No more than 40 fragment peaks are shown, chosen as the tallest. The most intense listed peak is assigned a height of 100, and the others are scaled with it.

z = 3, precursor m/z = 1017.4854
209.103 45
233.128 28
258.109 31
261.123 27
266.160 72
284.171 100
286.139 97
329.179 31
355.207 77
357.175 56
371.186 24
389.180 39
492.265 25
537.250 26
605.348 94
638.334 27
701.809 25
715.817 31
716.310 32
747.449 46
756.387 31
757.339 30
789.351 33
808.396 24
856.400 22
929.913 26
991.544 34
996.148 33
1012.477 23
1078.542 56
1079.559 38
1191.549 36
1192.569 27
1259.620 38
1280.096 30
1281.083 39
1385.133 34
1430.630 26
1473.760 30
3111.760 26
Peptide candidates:
1. VADALTNAVAHVDDM[Oxidation]PNALSALSDLHAHK with a potassium ion in place of a proton (+37.956 Da); the site is not settled: tentative, 40%
2. other: tentative, 60%
Precursor neutral mass: 3049.434 Da
Interpreted peaks:
  209.103 int. AH
  258.109 int. ADA
  266.160 y2-H2O
  284.171 y2
  286.139 b3
  329.179 a4
  355.207 y3
  357.175 b4
  492.265 y4
  605.348 y5
  715.817 b14 2+
  756.387 b8
  991.544 y9
  996.148 prec-CH4SO 3+
  1280.096 b25 2+
  1430.630 b14
  1473.760 y14

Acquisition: The enzyme used for digestion was trypsin. The measurements used Q Exactive HF as the mass spectrometer and HCD for fragmentation.